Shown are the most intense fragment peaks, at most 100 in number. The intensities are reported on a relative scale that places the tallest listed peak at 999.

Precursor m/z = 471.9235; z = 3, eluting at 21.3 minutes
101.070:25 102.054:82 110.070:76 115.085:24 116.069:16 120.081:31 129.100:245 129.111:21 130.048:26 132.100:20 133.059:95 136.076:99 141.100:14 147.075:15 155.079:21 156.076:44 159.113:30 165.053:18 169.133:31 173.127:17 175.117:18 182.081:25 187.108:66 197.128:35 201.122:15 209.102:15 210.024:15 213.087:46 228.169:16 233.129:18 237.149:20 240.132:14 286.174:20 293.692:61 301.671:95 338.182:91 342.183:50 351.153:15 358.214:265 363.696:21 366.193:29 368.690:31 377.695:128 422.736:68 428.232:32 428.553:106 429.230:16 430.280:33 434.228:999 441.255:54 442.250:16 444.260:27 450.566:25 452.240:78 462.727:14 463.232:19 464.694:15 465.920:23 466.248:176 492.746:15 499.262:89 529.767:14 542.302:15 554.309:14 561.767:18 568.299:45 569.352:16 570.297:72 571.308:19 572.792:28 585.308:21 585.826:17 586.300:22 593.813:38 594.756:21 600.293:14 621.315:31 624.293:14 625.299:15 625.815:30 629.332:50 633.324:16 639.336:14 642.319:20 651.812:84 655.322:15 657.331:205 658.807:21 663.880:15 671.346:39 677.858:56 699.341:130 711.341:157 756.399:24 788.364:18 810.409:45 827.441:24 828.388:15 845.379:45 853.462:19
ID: RANVEEERAARL
ID confidence: 99%
Mods: none | Elemental formula: C57H100N22O20 | Mass error: +0.2 ppm | Matched intensity: 24% | Source protein: Large ribosomal subunit protein mL38 (MRPL38, Q96DV4) | Protein positions: 114-125 | Measured neutral mass: 1412.749 Da | Order not fixed by the main ion series: A9-R11
Peak assignments: 132.100 [y1]; 430.280 [y4]; 293.692 [y5(2+)]; 358.214 [y6(2+)]; 422.736 [y7(2+)]; 593.813 [y10(2+)]; 629.332 [y11(2+)]; 342.183 [b3]; 441.255 [b4]; 570.297 [b5]; 699.341 [b6]; 828.388 [b7]; 492.746 [b8(2+)]; 569.352 [y5-NH3]; 827.441 [y7-NH3]; 633.324 [b11-NH3(2+)]; 129.111 [a1]; 542.302 [a5]; 671.346 [a6]; 465.920 [precursor-H2O(3+)]; 466.248 [precursor-NH3(3+)]; 102.054 [Imm-E]

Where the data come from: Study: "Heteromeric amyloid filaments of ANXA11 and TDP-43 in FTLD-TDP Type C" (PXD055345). Sampled organism(s): Homo sapiens. Conditions of this sample: material: prefrontal cortex, sarkosyl-insoluble filament extract; clinical group: FTLD-TDP type C; extract: sarkosyl-insoluble, chymotrypsin digest; fraction: 1. The peptides result from digestion with chymotrypsin. The measurements used Q Exactive Plus as the mass spectrometer and HCD for fragmentation.